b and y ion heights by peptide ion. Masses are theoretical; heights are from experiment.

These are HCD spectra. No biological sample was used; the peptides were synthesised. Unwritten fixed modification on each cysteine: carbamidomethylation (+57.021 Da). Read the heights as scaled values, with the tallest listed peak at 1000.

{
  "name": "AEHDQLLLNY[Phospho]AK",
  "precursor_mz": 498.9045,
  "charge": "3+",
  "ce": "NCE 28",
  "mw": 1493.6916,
  "Mz": [147.1128, 218.1499, 291.1194, 338.1459, 344.6569, 347.6614, 453.1729, 461.1796, 575.2225, 581.2314, 688.3066, 694.3155, 801.3906, 807.3995],
  "relInt": [30, 30, 30, 20, 120, 70, 40, 170, 830, 290, 1000, 890, 190, 360],
  "ion": ["y1", "y2", "b5++", "b3", "y5++", "b6++", "b4", "y3", "y4", "b5", "y5", "b6", "y6", "b7"]
}

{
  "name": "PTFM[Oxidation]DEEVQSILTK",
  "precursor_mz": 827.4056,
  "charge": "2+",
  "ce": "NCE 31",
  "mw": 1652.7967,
  "Mz": [147.1128, 199.1077, 248.1605, 346.1761, 361.2445, 474.3286, 493.2115, 561.3607, 608.2385, 654.8212, 689.4192, 728.3554, 737.2811, 778.8793, 788.4876, 866.3237, 917.5302, 965.3921, 1046.5729, 1093.4507, 1161.5997, 1180.4827, 1293.5668, 1308.6351, 1406.6508, 1455.7036, 1556.7512],
  "relInt": [440, 590, 1000, 290, 970, 220, 300, 520, 320, 100, 510, 120, 150, 20, 440, 460, 390, 380, 360, 140, 760, 170, 40, 300, 20, 190, 80],
  "ion": ["y1", "b2", "y2", "b3", "y3", "y4", "b4", "y5", "b5", "y11++", "y6", "y12++", "b6", "y13++", "y7", "b7", "y8", "b8", "y9", "b9", "y10", "b10", "b11", "y11", "b12", "y12", "y13"]
}

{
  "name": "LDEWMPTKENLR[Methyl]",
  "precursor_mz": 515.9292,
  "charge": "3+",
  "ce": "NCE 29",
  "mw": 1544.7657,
  "Mz": [189.1346, 229.1183, 302.2187, 337.2032, 358.1609, 387.7271, 416.2616, 436.2534, 501.7737, 544.2402, 545.3042, 594.8134, 659.3347, 673.3992, 716.8481, 774.4468, 871.4996, 1002.5401],
  "relInt": [50, 210, 10, 20, 50, 30, 30, 590, 280, 10, 70, 190, 500, 60, 1000, 60, 670, 80],
  "ion": ["y1", "b2", "y2", "y5++", "b3", "y6++", "y3", "y7++", "y8++", "b4", "y4", "y9++", "y10++", "y5", "y11++", "y6", "y7", "y8"]
}